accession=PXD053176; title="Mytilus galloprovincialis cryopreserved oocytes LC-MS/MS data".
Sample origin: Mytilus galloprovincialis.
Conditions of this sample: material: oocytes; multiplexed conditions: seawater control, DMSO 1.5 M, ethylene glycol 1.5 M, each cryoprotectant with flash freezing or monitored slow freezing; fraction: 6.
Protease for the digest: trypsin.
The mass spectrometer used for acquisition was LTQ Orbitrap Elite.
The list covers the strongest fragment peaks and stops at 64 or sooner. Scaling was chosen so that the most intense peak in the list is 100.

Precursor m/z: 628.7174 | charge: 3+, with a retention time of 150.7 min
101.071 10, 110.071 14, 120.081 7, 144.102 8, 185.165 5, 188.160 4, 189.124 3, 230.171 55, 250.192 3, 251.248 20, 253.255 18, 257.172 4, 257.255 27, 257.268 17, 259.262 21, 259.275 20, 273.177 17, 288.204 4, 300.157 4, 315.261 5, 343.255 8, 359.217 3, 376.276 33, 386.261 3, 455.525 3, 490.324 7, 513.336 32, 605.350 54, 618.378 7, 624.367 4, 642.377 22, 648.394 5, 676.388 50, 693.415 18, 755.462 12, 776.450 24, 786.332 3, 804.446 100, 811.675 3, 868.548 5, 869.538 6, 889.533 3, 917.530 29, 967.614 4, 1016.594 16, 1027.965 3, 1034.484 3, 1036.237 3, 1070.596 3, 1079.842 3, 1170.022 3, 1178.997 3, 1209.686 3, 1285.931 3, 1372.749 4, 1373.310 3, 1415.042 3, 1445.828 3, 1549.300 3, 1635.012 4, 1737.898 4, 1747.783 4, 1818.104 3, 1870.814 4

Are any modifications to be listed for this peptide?
Yes, report a TMT 6/10/11-plex tag on the N-terminus and a TMT 6/10/11-plex tag on K12.

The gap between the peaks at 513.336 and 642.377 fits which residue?
The observed gap, 129.041, agrees with the residue mass of glutamate (E), 129.043.

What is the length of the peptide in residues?
Length: 12 residues.

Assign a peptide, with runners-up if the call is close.
1. (tmt)-LFDAQIVILEHK(tmt) 0.99

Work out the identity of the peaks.
- b5, 804.446
- cleaved tag, 230.171
- b3, 605.350
- b4, 676.388
- y1, 376.276
- y2, 513.336
- b6, 917.530
- a5, 776.450
- y3, 642.377
- b7, 1016.594
- imm(H), 110.071
- y4, 755.462
- imm(Q), 101.071
- b1, 343.255
- imm(F), 120.081
- b2, 490.324
- y5, 868.548
- a4, 648.394
- a1, 315.261
- y3-H2O, 624.367
- y2++, 257.172
- y6, 967.614
- a6, 889.533

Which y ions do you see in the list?
y1, y2, y3, y4, y5 and y6.

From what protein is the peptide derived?
Peptide chain release factor subunit 3 (MGAL_10B041254, A0A8B6GPZ6), residues 481 to 492.